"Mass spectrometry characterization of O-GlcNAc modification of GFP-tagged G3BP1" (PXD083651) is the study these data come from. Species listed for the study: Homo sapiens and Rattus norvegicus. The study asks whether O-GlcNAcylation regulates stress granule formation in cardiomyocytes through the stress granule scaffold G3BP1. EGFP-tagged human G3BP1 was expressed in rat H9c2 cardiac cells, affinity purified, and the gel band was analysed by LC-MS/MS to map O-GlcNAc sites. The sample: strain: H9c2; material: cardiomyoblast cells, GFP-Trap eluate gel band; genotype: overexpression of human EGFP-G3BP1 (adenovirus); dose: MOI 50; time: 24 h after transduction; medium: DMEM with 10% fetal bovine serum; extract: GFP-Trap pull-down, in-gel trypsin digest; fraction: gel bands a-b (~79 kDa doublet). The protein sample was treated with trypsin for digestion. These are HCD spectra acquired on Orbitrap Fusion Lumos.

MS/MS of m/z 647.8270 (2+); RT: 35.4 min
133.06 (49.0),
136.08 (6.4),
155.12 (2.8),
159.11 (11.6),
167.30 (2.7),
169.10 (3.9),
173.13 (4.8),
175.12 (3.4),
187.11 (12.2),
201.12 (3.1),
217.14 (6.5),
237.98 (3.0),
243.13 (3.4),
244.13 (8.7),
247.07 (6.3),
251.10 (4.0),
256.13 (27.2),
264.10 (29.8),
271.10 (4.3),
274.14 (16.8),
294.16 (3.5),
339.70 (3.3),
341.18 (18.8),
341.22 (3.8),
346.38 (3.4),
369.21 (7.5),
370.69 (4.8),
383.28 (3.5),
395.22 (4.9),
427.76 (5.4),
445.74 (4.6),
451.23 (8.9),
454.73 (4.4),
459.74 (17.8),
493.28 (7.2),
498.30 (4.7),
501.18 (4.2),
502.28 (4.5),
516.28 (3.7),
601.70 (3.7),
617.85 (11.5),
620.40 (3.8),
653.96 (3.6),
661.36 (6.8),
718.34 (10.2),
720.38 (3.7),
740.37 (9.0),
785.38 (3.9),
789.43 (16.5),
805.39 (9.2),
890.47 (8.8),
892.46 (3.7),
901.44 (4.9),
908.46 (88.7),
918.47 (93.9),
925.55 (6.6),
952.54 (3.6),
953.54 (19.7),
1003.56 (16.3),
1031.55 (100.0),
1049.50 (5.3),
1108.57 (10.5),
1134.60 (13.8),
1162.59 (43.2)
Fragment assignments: b8 1031.55 | b7 918.47 | y1 133.06 | b9 1162.59 | y2 264.10 | b7 2+ 459.74 | b6 789.43 | a8 1003.56 | a9 1134.60 | b7-NH3 2+ 451.23 | a7 890.47 | b5 661.36 | immonium Y 136.08 | y2-NH3 247.07 | b7-NH3 901.44 | b6 2+ 395.22 | b4 498.30 | b8 2+ 516.28 | b3 383.28 | int(EL) 243.13
Suggested sequence: LLRDYQELMN 0.99
Mods: none
Elemental formula: C56H91N15O18S
Share of listed intensity explained: 53%
Bonds covered: 7 of 9
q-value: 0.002